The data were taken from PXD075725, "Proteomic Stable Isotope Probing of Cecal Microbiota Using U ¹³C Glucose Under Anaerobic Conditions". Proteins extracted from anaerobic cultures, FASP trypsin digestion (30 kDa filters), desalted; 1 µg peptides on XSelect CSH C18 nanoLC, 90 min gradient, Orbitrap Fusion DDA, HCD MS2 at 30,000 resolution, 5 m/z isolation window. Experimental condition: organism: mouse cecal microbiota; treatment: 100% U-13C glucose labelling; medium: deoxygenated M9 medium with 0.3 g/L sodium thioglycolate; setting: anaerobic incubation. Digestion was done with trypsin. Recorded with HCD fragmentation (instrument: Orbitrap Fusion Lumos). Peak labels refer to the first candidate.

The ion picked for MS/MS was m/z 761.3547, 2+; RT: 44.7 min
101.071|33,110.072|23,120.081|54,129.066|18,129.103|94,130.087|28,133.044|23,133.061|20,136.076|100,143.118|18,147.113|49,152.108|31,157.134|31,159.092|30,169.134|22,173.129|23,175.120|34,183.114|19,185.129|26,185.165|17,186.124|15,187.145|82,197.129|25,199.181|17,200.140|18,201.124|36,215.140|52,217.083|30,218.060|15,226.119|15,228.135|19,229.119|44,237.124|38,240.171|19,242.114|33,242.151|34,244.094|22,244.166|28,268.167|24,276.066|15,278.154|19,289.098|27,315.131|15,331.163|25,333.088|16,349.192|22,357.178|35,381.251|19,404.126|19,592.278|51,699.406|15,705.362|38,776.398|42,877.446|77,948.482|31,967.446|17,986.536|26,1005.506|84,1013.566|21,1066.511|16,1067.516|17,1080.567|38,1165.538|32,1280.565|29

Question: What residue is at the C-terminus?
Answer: K (lysine).

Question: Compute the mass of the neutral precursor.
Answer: Result 1520.695 Da; calc: (m/z − 1.00728) × 2.

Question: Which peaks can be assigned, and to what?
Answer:
ion	m/z
a(2)	101.071
b(2)	129.066
y(1)-18	129.103
y(1)-17	130.087
immonium C(cam)	133.044
y(1)	147.113
b(3)	242.151
y(2)	278.154
internal-C(cam)GA	289.098
internal-NEA	315.131
internal-DC(cam)G	333.088
y(3)	349.192
b(4)	357.178
internal-DC(cam)GA	404.126
y(5)	592.278
y(6)	705.362
y(7)	776.398
y(8)	877.446
y(9)	948.482
y(10)	1005.506
y(11)	1165.538
y(12)	1280.565

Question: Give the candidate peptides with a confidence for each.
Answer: GALDC(cam)GATAINEAMK (99%)

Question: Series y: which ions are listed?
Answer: y1, y2, y3, y5, y6, y7, y8, y9, y10, y11 and y12.

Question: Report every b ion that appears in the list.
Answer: b2, b3 and b4.

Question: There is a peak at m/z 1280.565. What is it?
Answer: m/z 1280.565 is labelled y(12), which refers to the last 12 residues (DCGATAINEAMK), charge 1+.